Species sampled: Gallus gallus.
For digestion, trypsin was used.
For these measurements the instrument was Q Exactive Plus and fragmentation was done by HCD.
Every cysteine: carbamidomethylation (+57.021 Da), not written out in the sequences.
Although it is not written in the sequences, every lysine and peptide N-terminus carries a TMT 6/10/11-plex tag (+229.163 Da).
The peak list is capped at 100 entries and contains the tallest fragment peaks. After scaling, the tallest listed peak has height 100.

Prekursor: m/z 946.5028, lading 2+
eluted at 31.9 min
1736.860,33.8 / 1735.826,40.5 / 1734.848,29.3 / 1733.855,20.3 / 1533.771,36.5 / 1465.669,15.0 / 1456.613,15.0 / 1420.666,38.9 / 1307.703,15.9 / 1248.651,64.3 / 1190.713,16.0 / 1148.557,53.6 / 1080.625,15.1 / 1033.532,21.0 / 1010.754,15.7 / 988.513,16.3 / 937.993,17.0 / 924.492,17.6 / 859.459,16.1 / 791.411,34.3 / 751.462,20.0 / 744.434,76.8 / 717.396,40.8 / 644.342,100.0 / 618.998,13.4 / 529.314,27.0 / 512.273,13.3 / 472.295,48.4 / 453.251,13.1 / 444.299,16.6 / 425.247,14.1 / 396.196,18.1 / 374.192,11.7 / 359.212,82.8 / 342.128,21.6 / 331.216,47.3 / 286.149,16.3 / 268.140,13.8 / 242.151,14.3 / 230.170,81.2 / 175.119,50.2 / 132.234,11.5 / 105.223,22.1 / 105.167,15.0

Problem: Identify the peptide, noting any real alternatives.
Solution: EIGDFLEDVTLQQR
Posterior probability: 0.99

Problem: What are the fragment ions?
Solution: 644.342 is b4, 359.212 is b1, 230.170 is tag ion, 744.434 is y6, 1248.651 is y10, 1148.557 is b8, 175.119 is y1, 472.295 is b2, 331.216 is a1, 1533.771 is y13, 791.411 is b5, 529.314 is b3, 1033.532 is b7, 937.993 is precursor-NH3 2+, 444.299 is a2, 988.513 is y8, 286.149 is y2-NH3, 859.459 is y7, 242.151 is LQ internal

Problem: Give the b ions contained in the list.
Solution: b1, b2, b3, b4, b5, b7 and b8.

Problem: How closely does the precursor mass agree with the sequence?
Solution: The error is +1.1 ppm relative to the theoretical m/z of 946.5018.

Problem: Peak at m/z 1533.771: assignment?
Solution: It is y13 at m/z 1533.771: the last 13 residues (IGDFLEDVTLQQR), charge 1+.

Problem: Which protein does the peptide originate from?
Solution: Ribosome biogenesis protein NOP53 (GLTSCR2, A0A8V0Y4X1), residues 143 to 156.